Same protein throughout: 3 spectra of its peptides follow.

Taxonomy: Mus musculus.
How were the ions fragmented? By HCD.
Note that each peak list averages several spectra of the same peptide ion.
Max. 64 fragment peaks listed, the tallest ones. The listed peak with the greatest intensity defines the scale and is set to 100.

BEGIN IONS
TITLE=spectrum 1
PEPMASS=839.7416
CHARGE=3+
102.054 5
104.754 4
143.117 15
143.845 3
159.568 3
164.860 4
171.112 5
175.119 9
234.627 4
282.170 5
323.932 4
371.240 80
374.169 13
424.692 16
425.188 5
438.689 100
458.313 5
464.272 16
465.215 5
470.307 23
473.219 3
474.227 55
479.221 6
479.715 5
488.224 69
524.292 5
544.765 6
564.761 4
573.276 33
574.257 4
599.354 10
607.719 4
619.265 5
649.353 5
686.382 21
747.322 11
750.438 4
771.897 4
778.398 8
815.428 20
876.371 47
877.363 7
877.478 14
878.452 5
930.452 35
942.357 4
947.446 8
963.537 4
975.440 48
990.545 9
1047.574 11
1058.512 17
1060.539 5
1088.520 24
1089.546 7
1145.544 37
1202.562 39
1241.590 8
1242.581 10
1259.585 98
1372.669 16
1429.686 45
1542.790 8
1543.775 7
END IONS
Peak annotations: 175.119: y1; 371.240: y3; 470.307: y4; 599.354: y5; 686.382: y6; 815.428: y7; 930.452: y8; 1058.512: y9; 1202.562: y11; 1259.585: y12; 1429.686: y14; 771.897: y15^2+; 282.170: b1; 619.265: b4; 747.322: b5; 374.169: b5^2+; 876.371: b6; 438.689: b6^2+; 975.440: b7; 488.224: b7^2+; 1088.520: b8; 544.765: b8^2+; 1145.544: b9; 573.276: b9^2+; 1372.669: b12; 464.272: b3-98; 649.353: b5-98; 778.398: b6-98; 479.221: b7-18^2+; 479.715: b7-17^2+; 990.545: b8-98; 1047.574: b9-98; 524.292: b9-98^2+; 564.761: b9-17^2+; 1241.590: b10-17; 947.446: a7; 1060.539: a8; 143.117: int(LG-28); 171.112: int(LG); 102.054: imm(E); 877.363: b6 M+1; 1242.581: b10-17 M+1
Plausible peptides:
  (+144.10)-HS(+79.97)LGQEVIGIGGSQDESEVPVR (very high)

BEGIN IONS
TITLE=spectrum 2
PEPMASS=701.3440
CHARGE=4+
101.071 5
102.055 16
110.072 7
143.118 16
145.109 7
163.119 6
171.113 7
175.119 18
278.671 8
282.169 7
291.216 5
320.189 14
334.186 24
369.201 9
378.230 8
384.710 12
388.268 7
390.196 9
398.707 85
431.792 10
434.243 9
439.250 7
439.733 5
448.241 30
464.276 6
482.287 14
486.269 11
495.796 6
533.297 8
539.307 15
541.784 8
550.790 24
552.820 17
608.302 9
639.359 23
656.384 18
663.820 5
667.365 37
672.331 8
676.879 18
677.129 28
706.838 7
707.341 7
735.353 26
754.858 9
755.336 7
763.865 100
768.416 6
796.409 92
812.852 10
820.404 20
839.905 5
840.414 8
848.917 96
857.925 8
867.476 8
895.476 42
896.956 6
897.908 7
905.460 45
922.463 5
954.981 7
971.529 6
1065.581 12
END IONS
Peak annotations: 175.119: y1; 656.384: y5; 378.230: y6^2+; 971.529: y8; 486.269: y8^2+; 550.790: y9^2+; 608.302: y10^2+; 672.331: y11^2+; 812.852: y14^2+; 897.908: y16^2+; 282.169: b1; 369.201: b2; 482.287: b3; 539.307: b4; 667.365: b5; 334.186: b5^2+; 796.409: b6; 398.707: b6^2+; 895.476: b7; 448.241: b7^2+; 1065.581: b9; 533.297: b9^2+; 639.359: y5-17; 867.476: y7-17; 541.784: y9-18^2+; 663.820: y11-17^2+; 706.838: y12-98^2+; 735.353: y13-98^2+; 763.865: y14-98^2+; 820.404: y15-98^2+; 848.917: y16-98^2+; 905.460: y17-98^2+; 464.276: b3-18; 390.196: b6-17^2+; 439.733: b7-17^2+; 768.416: a6; 143.118: int(LG-28); 171.113: int(LG); 101.071: imm(Q); 102.055: imm(E); 110.072: imm(H); 145.109: cleaved tag; 707.341: y12-98^2+ M+1
Plausible peptides:
  (+144.10)-HSLGQEVIGIGGS(+79.97)QDESEVPVRER (very high)

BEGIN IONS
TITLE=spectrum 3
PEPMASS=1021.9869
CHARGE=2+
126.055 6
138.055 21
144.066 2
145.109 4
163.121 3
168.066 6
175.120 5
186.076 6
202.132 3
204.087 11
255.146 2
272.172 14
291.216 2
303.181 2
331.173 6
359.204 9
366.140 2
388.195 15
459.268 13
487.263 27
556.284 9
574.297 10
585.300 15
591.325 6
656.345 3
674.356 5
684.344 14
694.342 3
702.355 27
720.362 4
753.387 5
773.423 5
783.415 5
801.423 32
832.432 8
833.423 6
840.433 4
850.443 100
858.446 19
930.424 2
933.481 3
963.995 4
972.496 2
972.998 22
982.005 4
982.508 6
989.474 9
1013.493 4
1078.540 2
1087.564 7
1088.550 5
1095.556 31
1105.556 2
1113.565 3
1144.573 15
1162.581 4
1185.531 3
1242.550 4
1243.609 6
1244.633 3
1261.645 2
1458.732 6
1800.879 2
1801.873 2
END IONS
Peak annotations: 175.120: y1; 272.172: y2; 359.204: y3; 585.300: y5; 753.387: y7; 850.443: y8; 1185.531: y11; 1242.550: y12; 202.132: b1; 331.173: b2; 388.195: b3; 487.263: b4; 574.297: b5; 702.355: b6; 801.423: b7; 858.446: b8; 255.146: y2-17; 832.432: y8-18; 833.423: y8-17; 933.481: y9-98; 1087.564: y11-98; 1144.573: y12-98; 556.284: b5-18; 684.344: b6-18; 783.415: b7-18; 840.433: b8-18; 1095.556: b11-98; 303.181: a2; 459.268: a4; 674.356: a6; 773.423: a7; 972.998: prec-98^2+; 145.109: cleaved tag; 1088.550: y11-98 M+1
Plausible peptides:
  (+144.10)-GEGVSQVGPGT(+79.97)PPAPESPR (very high)

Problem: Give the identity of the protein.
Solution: 182 kDa tankyrase-1-binding protein (Tnks1bp1, P58871).